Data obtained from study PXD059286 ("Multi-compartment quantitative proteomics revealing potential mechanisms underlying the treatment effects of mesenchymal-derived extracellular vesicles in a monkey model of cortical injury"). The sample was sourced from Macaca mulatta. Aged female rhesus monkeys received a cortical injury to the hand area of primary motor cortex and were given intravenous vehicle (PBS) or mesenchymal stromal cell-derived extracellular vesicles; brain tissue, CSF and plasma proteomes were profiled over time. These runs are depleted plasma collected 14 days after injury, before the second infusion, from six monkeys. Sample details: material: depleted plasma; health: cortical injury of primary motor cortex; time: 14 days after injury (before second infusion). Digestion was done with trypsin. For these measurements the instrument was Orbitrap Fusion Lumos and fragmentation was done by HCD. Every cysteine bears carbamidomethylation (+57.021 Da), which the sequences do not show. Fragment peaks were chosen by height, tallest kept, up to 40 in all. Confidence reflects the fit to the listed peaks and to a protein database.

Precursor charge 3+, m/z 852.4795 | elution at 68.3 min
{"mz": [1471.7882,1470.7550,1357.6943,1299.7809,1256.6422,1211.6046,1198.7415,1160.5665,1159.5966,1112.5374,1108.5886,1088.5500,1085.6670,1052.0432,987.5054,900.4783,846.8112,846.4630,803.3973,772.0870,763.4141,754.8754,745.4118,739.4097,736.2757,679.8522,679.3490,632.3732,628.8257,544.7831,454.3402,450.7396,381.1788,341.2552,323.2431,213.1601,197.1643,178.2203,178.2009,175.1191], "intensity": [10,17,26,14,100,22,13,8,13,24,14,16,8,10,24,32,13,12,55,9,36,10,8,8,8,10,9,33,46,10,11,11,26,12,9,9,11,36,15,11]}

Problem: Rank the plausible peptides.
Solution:
1. KLVLSSEKTVLTPATSHMGSVTIR, 0.99

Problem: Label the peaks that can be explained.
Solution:
- y1+ +R, 175.1191
- y6+, 632.3732
- y7+ +M, 763.4141
- y8+ +H, 900.4783
- y8++, 450.7396
- y9+ +S, 987.5054
- y10+ +T, 1088.5500
- y10++, 544.7831
- y11+ +A, 1159.5966
- y12+ +P, 1256.6422
- y12++, 628.8257
- y13+ +T, 1357.6943
- y13++, 679.3490
- y22+++, 772.0870
- b3+ +KLV, 341.2552
- b4+ +L, 454.3402
- b10+, 1085.6670
- b11+ +L, 1198.7415
- b12+ +T, 1299.7809
- b3-H2O+, 323.2431
- precursor-NH3+++, 846.8112
- LV internal, 213.1601
- y13++ isotope, 679.8522